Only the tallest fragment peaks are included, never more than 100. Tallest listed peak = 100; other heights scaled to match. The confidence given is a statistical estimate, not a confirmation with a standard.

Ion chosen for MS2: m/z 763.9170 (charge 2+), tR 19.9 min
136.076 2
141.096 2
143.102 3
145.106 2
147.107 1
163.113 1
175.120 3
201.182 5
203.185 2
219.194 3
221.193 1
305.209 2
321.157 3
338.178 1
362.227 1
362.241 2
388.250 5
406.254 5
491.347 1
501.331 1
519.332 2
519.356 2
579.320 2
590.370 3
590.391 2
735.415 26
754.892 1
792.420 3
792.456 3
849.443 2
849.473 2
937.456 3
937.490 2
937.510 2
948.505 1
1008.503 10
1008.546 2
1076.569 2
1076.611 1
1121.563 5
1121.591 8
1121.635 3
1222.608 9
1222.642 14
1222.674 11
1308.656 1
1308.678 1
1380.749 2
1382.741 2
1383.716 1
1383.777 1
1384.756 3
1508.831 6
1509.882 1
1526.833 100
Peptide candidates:
  [iTRAQ8plex]-TLASDGVAGLYR	99%
Formula: C60[13C]7H111N18[15N]O21 | Precursor error: -13.9 ppm | Matched intensity: 25% | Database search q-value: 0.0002 | Precursor neutral mass: 1525.819 Da | Order taken from the database: S4-D5, A8-G9
Identified fragments:
ion	m/z
y1+ +R	175.120
y2+ +Y	338.178
y5+ +AGL	579.320
y7+ +GV	735.415
y9+ +SD	937.490
y10+ +A	1008.503
y11+ +L	1121.591
b1+ +[iTRAQ8plex]-T	406.254
b3+ +LA	590.391
b5+ +SD	792.456
b6+ +G	849.473
b9+ +VAG	1076.569
y2-NH3+	321.157
b2-H2O+	501.331
a2+	491.347
immonium Y	136.076

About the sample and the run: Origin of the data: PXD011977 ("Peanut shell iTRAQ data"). Sample organism: Arachis hypogaea. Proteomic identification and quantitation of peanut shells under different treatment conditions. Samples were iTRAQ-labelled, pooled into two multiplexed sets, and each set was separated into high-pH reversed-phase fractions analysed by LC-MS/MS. Recorded for this sample: run type: fraction series; material: shell; extract: high-pH reversed-phase peptide fraction; itraq channels: mixed treatment conditions. Digestion: trypsin. The instrument used was TripleTOF 5600.